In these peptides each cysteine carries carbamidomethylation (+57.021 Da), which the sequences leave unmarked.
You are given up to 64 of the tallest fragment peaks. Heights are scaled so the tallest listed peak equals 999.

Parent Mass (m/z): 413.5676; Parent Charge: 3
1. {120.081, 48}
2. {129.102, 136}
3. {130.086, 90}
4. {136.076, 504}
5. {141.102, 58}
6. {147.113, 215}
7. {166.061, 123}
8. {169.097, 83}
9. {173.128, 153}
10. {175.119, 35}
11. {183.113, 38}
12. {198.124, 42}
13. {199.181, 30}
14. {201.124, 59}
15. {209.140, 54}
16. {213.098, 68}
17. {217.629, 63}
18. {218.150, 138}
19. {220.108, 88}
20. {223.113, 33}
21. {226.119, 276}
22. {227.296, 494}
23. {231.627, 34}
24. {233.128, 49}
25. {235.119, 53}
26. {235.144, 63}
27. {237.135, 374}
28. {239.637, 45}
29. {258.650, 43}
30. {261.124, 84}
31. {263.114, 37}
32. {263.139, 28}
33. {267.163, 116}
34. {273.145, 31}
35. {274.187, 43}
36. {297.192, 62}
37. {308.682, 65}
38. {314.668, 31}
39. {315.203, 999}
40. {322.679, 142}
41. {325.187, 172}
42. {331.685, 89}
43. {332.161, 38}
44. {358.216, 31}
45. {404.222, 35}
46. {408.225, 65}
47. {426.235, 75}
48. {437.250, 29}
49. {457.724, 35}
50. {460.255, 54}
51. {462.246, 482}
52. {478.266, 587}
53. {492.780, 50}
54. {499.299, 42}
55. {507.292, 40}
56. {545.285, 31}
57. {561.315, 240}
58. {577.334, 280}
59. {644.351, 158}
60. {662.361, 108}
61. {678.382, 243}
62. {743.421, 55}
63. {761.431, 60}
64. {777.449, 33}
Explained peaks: {"y(3)": 315.203, "y(4)": 478.266, "Y immonium": 136.076, "b(4)": 462.246, "b(2)": 237.135, "y(5)": 577.334, "int PQ": 226.119, "y(6)": 678.382, "b(5)": 561.315, "y(1)": 147.113, "int PQV": 325.187, "b(6)-H2O": 644.351, "b(6)-H2O^2+": 322.679, "y(2)": 218.150, "y(1)-H2O": 129.102, "b(6)": 662.361, "y(1)-NH3": 130.086, "b(6)^2+": 331.685, "int YP": 261.124, "int PA": 169.097, "int PQVT": 426.235, "int VY-CO": 235.144, "y(3)-H2O": 297.192, "b(7)": 761.431, "y(2)-NH3": 201.124, "int PA-CO": 141.102, "b(7)-H2O": 743.421, "y(4)-H2O": 460.255, "a(2)": 209.140, "int HP": 235.119, "y(9)-H2O^2+": 492.780, "int YP-CO": 233.128, "y(4)^2+": 239.637, "int PQ-CO": 198.124, "int YPA": 332.161, "b(4)^2+": 231.627, "y(7)": 777.449, "b(4)-NH3^2+": 223.113, "int VY": 263.139}
Best hit: VHPQVTVYPAK
Conf.: very high, 99%
Theoretical neutral mass: 1237.6819 Da | Mass error: -0.8 ppm | Bond coverage: 8 of 10 | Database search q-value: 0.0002 | Protein: HLA class II histocompatibility antigen, DR beta 3 chain (HLA-DRB3, P79483) | Location: 124-134 | Taxon: Homo sapiens | Neutral mass: 1237.681 Da | Order not shown by the fragments: V1-H2, P3-Q4

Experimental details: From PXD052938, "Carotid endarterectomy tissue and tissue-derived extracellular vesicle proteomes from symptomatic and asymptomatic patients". Origin (species): Homo sapiens. Digestion of the proteins employed trypsin. Recorded with HCD fragmentation (instrument: Orbitrap Exploris 480).